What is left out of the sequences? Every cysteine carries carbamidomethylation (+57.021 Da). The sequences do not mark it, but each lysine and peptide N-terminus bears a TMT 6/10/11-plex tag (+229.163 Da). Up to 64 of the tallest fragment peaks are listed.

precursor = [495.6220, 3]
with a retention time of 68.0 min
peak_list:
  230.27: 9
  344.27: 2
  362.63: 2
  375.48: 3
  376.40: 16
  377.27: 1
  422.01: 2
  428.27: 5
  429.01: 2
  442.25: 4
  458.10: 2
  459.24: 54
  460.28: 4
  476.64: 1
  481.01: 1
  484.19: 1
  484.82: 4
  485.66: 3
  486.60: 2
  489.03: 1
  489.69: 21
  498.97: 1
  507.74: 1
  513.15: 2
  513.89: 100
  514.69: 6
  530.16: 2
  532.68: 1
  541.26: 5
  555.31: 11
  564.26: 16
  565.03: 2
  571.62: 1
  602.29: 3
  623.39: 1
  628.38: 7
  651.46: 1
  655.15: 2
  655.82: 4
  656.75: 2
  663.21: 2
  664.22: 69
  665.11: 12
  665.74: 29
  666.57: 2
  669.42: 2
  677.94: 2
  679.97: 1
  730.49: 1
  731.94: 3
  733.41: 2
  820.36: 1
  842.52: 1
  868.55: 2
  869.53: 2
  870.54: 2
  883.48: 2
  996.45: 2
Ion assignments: 344.27 = b1; 376.40 = y1; 377.27 = y1 M+1; 442.25 = b6^2+; 555.31 = b8^2+; 733.41 = y4
Plausible peptides:
1. NDALSMIIK and a sodium ion in place of a proton (+21.982 Da), position not fixed by the fragments (very likely, 90%)
Neutral mass: 1483.844 Da

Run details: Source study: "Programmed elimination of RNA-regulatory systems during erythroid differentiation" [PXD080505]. Organisms in this study: Homo sapiens and Mus musculus. The sample: material: sorted blood reticulocytes; method: TMT multiplexed, SPS-MS3 with FAIMS; fraction: BPRP fraction 01. Proteolytic enzyme: trypsin. Peptide fragmentation: CID. Low-resolution MS/MS; allow 0.5 m/z on fragment masses.